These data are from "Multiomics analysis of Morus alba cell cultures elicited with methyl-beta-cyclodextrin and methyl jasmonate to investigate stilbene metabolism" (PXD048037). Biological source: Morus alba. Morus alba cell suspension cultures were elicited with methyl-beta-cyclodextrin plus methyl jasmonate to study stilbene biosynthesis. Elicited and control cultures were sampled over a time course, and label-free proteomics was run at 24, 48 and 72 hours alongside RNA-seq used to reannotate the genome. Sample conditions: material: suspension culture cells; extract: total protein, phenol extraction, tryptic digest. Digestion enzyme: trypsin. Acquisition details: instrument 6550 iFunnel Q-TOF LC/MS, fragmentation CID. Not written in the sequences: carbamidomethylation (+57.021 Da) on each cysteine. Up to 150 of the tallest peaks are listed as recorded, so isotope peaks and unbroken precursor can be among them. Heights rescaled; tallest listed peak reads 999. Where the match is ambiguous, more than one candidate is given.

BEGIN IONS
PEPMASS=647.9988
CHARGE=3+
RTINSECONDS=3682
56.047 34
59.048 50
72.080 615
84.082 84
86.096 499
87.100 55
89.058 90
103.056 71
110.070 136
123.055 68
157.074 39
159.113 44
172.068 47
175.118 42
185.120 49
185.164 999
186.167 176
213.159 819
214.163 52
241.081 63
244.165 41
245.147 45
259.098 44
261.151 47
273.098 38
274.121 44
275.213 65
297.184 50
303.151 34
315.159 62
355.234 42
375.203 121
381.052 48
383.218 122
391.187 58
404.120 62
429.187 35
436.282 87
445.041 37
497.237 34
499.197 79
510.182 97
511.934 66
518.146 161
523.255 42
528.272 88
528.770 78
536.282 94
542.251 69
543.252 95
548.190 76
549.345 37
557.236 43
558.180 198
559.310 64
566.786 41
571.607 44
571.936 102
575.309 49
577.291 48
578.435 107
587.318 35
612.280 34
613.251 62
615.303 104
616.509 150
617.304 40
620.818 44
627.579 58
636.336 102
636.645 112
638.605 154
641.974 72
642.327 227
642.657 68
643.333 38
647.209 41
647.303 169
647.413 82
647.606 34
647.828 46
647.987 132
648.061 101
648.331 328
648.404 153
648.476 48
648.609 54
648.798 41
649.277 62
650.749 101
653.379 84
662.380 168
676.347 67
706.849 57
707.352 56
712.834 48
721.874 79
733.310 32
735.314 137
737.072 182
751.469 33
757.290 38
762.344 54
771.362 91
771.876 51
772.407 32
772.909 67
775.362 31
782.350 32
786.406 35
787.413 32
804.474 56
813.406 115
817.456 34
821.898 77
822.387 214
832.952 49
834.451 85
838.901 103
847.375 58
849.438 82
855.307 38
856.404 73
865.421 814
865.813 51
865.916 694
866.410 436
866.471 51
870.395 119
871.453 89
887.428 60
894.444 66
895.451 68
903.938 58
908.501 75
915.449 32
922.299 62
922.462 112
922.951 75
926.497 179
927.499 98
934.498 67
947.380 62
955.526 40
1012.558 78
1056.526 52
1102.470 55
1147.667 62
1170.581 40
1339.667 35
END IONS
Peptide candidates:
#1 VLSTEEIDEHLTAISER (confidence 99%)
Formula: C82H136N22O32
Precursor mass error: +2.8 ppm
Intensity explained: 44%
Bond coverage: 12 of 16
Source protein: Proteasome subunit alpha type-6 (L484_008166, W9SHH6)
Position in protein: 282-298
Measured neutral mass: 1940.975 Da
Residues whose order the peaks leave open: V1-L2, H10-L11, A13-I14, S15-E16
Ion assignments:
* 175.118 = y1 +R
* 391.187 = y3 +SE
* 575.309 = y5 +AI
* 676.347 = y6 +T
* 926.497 = y8 +HL
* 528.272 = y9(2+) +E
* 1170.581 = y10 +D
* 642.327 = y11(2+) +I
* 706.849 = y12(2+) +E
* 771.362 = y13(2+) +E
* 821.898 = y14(2+) +T
* 865.421 = y15(2+) +S
* 213.159 = b2 +VL
* 772.407 = b7
* 887.428 = b8 +D
* 856.404 = y15-H2O(2+)
* 185.164 = a2
* 647.987 = p(3+)
* 72.080 = immonium V
* 86.096 = immonium L/I
* 110.070 = immonium H
* 87.100 = immonium L/I M+1
* 186.167 = a2 M+1
* 214.163 = b2 M+1
* 528.770 = y9(2+) M+1
* 707.352 = y12(2+) M+1
* 865.916 = y15(2+) M+1
* 866.410 = y15(2+) M+2
* 927.499 = y8 M+1